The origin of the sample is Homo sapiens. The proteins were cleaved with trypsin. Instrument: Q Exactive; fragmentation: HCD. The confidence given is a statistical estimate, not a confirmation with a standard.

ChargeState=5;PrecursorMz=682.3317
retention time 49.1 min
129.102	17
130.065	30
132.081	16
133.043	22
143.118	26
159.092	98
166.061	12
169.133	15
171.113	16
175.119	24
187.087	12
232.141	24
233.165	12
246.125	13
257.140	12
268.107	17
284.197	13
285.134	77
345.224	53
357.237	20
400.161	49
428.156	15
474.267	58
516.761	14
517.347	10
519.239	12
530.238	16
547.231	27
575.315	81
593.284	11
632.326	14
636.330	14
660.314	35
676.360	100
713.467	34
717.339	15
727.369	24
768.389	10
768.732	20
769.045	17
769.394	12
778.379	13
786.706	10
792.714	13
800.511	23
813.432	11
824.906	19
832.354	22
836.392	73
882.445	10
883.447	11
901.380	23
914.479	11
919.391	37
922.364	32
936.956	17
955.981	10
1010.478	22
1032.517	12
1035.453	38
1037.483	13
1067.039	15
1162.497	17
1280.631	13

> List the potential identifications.
1. FHDFLGDSWGILFSHPRDFTPVC(cam)TTELGR (99%)

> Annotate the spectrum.
y6 (676.360), imm(W) (159.092), y5 (575.315), b2 (285.134), y7 (836.392), y4 (474.267), y3 (345.224), b3 (400.161), b8 (919.391), b5 (660.314), b4 (547.231), int LG-CO (143.118), y1 (175.119), y2 (232.141), b8-H2O (901.380), b7 (832.354), imm(C(cam)) (133.043), y17 2+ (1010.478), y14 2+ (824.906), y16 2+ (936.956), b10 (1162.497), int LG (171.113), y18 2+ (1067.039), b6 (717.339), y9 2+ (516.761), y11 (1280.631), int GIL (284.197), b20 3+ (792.714), y9 (1032.517), a2 (257.140), y20 3+ (768.389)

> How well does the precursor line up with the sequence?
From the calculated m/z, 682.3311, an error of +0.8 ppm follows.

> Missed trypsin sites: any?
After R17; 1 in total.

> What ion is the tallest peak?
The peak at m/z 676.360 is assigned to y6, which represents the last 6 residues (TTELGR), charge 1+.

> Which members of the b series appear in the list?
b2, b3, b4, b5, b6, b7, b8, b10 and b20.